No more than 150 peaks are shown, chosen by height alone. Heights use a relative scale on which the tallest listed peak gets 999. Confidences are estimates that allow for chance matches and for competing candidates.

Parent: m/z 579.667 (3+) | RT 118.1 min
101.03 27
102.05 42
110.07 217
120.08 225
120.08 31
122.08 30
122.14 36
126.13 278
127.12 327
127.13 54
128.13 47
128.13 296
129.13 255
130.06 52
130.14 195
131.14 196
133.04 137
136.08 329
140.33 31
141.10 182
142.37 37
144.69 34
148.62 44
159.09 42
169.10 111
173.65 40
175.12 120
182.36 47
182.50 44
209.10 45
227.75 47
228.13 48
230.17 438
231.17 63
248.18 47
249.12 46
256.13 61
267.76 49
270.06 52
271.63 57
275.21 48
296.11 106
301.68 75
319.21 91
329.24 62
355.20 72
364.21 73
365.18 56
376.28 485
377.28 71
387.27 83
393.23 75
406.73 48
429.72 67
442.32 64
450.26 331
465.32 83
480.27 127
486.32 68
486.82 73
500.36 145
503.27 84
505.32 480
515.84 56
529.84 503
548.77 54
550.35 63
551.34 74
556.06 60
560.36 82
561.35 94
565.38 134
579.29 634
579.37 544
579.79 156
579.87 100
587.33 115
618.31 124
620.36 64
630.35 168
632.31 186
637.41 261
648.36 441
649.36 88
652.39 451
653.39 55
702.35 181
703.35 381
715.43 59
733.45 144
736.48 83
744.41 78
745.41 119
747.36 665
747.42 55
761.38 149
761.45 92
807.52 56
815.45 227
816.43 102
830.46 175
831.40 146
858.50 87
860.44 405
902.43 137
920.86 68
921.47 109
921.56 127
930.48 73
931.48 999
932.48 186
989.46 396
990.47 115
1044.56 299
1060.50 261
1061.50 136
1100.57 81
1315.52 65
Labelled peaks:
y1 +R: 175.12
y3 +VL: 387.27
y4 +L: 500.36
y5 +H: 637.41
y5²⁺: 319.21
y6 +V: 736.48
y7 +A: 807.52
y8 +N: 921.56
b3 +[TMT6plex]-SAD: 503.27
b4 +E: 632.31
b5 +A: 703.35
b6 +I: 816.43
b7 +N: 930.48
b9 +AV: 1100.57
imm E: 102.05
imm H: 110.07
tag ion: 230.17
reporter ion: 126.13
reporter ion: 127.12
reporter ion: 127.13
reporter ion: 128.13
reporter ion: 128.13
reporter ion: 129.13
reporter ion: 130.14
reporter ion: 131.14
tag ion iso1: 231.17
Suggested sequence: [TMT6plex]-SADEAINAVHLVLR (90%)
Modified residues: a TMT 6/10/11-plex tag on the N-terminus | Molecular formula: C73[13C]4H130N21[15N]O23 | Backbone bonds with an ion: 10 of 13 | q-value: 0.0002 | Protein match: Ring finger protein 213 (RNF213, A0ABI7Z923) | Protein's organism: Felis catus | Precursor neutral mass: 1735.979 Da | Order not shown by the fragments: S1-D3, V12-L13

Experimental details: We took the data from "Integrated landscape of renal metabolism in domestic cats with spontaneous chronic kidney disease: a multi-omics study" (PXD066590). Organism(s): Felis catus. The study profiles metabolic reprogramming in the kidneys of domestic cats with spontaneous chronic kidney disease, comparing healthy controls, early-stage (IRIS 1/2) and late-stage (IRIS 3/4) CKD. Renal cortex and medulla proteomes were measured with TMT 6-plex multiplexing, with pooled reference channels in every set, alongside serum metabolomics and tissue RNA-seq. The sample: material: kidney medulla. The digest was prepared with trypsin. Analysis was carried out on Orbitrap Fusion Lumos.